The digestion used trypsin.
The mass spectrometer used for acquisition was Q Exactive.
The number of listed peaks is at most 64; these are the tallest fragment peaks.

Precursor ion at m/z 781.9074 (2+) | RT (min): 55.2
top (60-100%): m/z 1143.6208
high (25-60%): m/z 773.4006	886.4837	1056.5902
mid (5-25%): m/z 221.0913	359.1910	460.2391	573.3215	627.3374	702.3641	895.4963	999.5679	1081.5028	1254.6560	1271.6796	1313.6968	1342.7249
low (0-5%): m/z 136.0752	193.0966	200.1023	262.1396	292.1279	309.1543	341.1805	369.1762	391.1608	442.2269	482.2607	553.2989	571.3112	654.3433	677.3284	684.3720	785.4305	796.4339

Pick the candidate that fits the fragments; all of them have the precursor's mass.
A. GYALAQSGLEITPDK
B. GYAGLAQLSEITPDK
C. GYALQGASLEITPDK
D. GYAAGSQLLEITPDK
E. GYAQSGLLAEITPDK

Result: E, GYAQSGLLAEITPDK. Compare the matched b and y ions: 9 for A, 9 for B, 9 for C, 11 for D and 15 for E.

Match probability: 99%
Assignments: 136.08 = immonium Y | 193.10 = a2 | 200.10 = internal-AQ | 221.09 = b2 | 262.14 = y2 | 292.13 = b3 | 341.18 = y3-H2O | 359.19 = y3 | 442.23 = y4-H2O | 460.24 = y4 | 573.32 = y5 | 627.34 = y12-H2O^2 | 677.33 = b7 | 702.36 = y6 | 773.40 = y7 | 886.48 = y8 | 999.57 = y9 | 1056.59 = y10 | 1143.62 = y11 | 1254.66 = y12-NH3 | 1271.68 = y12 | 1342.72 = y13